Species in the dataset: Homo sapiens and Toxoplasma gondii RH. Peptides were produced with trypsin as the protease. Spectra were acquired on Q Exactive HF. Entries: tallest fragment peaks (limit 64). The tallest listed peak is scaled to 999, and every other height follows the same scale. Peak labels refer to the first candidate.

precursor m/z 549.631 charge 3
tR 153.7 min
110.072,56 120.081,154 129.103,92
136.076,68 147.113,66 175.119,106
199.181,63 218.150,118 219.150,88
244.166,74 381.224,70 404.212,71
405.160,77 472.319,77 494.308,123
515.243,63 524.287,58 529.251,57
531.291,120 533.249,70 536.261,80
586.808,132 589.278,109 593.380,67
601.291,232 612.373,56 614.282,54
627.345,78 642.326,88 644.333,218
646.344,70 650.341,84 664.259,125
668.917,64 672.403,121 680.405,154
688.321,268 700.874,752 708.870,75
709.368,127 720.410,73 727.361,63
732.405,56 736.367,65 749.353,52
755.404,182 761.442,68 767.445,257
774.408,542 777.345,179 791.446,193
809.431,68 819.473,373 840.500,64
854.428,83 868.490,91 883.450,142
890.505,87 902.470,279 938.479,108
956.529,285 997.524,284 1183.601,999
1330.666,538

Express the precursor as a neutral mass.
Evaluating 3 × (m/z − 1.00728) gives 1645.871 Da.

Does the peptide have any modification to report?
No, none to report.

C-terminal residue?
Residue: lysine (K).

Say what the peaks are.
120.081 [immonium F], 129.103 [y1-H2O], 147.113 [y1], 218.150 [y2], 219.150 [a2], 404.212 [y4], 515.243 [y5-H2O], 533.249 [y5], 586.808 [y10 2+], 644.333 [y11 2+], 646.344 [y6], 700.874 [y12 2+], 774.408 [y7]

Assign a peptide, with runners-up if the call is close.
VFLDRLEQIEADAK - 99%
Looks chimeric with: LPFC(cam)AMGVSSVIHPK, 3+, precursor 548.29. Ions: 244.166 [y2], 381.224 [y3], 494.308 [y4], 589.278 [b5], 593.380 [y5], 767.445 [y7], 777.345 [b7]